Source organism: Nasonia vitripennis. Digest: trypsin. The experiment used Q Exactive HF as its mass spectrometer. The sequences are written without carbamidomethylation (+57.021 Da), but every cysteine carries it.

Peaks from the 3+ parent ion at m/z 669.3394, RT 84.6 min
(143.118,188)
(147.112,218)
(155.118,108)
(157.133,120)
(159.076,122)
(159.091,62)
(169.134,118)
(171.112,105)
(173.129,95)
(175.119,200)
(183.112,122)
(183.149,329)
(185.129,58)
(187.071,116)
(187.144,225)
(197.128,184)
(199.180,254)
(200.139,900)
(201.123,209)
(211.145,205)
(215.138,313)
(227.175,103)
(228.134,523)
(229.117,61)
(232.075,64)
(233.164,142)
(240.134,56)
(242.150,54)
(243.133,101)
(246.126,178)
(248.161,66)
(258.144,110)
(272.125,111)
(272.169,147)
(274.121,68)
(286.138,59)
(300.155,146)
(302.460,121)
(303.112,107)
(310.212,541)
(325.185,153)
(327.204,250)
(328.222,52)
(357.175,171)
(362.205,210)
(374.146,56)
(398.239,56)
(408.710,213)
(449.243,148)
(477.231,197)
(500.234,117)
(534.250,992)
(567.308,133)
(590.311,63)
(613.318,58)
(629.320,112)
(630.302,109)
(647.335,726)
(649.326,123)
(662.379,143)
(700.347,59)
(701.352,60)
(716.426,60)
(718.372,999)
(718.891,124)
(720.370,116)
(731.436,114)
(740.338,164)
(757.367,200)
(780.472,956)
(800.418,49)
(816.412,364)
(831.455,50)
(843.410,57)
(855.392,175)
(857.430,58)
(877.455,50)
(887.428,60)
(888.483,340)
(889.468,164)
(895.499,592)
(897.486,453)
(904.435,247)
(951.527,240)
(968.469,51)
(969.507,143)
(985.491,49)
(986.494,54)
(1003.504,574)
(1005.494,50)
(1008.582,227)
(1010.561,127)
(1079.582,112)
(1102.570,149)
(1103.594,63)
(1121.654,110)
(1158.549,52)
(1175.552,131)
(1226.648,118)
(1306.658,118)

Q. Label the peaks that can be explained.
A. 147.112 [y1 +K], 248.161 [y2 +T], 362.205 [y3 +N], 477.231 [y4 +D], 534.250 [y5 +G], 647.335 [y6 +L], 718.372 [y7 +A], 831.455 [y8 +L], 888.483 [y9 +G], 1102.570 [y11 +VD], 1306.658 [y13 +GF], 228.134 [b2 +NI], 327.204 [b3 +V], 398.239 [b4 +A], 629.320 [b6 +CA], 700.347 [b7 +A], 757.367 [b8 +G], 904.435 [b9 +F], 1003.504 [b10 +V], 1175.552 [b12 +DG], 630.302 [y6-NH3], 701.352 [y7-NH3], 740.338 [b8-NH3], 985.491 [b10-H2O], 986.494 [b10-NH3], 200.139 [a2], 242.150 [internal-GLA], 272.125 [internal-VDG], 286.138 [internal-DGL], 303.112 [internal-ACA], 357.175 [internal-DGLA], 374.146 [internal-ACAA]

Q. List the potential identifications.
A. NIVACAAGFVDGLALGDNTK
Match probability: 99%
Looks chimeric with: LTLIDPANLLPR, charge 2, m/z 668.40; its peaks: 175.119 [y1], 215.138 [b2], 272.169 [y2], 328.222 [b3], 780.472 [y7], 895.499 [y8], 1008.582 [y9]